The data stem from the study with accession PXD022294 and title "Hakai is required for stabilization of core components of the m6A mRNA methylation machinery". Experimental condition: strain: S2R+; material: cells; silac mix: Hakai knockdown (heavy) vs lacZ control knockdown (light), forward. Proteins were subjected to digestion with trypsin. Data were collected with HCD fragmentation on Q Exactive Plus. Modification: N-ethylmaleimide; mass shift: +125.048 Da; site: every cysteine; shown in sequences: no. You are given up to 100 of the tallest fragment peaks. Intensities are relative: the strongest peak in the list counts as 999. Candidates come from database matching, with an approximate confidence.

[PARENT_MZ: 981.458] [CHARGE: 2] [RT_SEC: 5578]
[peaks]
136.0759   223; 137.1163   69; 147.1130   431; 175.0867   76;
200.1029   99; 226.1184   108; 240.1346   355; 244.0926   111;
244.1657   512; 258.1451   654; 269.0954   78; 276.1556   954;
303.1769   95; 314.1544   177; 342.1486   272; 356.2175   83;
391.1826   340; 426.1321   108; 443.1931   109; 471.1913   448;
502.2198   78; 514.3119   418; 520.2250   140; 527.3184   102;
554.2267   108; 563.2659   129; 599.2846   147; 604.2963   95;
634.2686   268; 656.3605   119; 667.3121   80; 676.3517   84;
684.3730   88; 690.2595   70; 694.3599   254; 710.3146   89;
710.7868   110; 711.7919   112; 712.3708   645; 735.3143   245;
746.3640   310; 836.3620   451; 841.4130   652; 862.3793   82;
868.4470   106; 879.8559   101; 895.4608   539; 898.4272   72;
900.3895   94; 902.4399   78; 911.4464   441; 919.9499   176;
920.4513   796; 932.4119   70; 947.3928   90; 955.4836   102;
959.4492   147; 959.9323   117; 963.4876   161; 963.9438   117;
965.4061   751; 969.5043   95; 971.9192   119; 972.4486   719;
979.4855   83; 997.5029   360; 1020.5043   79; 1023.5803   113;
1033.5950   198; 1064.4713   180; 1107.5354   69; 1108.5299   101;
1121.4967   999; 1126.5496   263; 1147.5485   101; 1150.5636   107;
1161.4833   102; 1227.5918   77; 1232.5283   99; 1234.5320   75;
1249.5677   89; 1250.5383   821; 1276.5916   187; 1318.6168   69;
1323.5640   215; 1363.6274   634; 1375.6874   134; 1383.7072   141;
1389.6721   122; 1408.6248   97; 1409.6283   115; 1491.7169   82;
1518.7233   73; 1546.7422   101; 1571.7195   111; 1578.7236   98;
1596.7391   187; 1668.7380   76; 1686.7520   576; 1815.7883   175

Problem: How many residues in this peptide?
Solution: Residues: 16.

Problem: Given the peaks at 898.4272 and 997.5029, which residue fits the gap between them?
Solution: The gap is 99.0757, which matches valine (V), residue mass 99.0684.

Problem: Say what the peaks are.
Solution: 1121.50 [y10]; 276.16 [y2]; 1250.54 [y11]; 965.41 [y8]; 972.45 [p-H2O^2]; 258.15 [y2-H2O]; 841.41 [b6]; 712.37 [b5]; 1363.63 [y12]; 1686.75 [b14]; 836.36 [y7]; 471.19 [b3]; 147.11 [y1]; 997.50 [b8]; 391.18 [y3]; 746.36 [y13^2]; 342.15 [b2]; 634.27 [y5]; 1126.55 [b9]; 694.36 [b5-H2O]; 735.31 [y6]; 1064.47 [y9]; 314.15 [a2]; 1815.79 [b15]; 599.28 [b4]; 520.23 [y4]; 244.09 [internal NE]; 1571.72 [b13]; 443.19 [a3]; 1108.53 [b9-H2O]; 1232.53 [y11-H2O]; 969.50 [a8]; 947.39 [y8-H2O]; 684.37 [a5]; 979.49 [b8-H2O]; 1491.72 [y13]; 502.22 [y4-H2O]; 1227.59 [b10]; 1668.74 [b14-H2O]; 898.43 [b7]

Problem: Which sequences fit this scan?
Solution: CIEKLEGVETTNEDQ(deam)K (confidence 99%)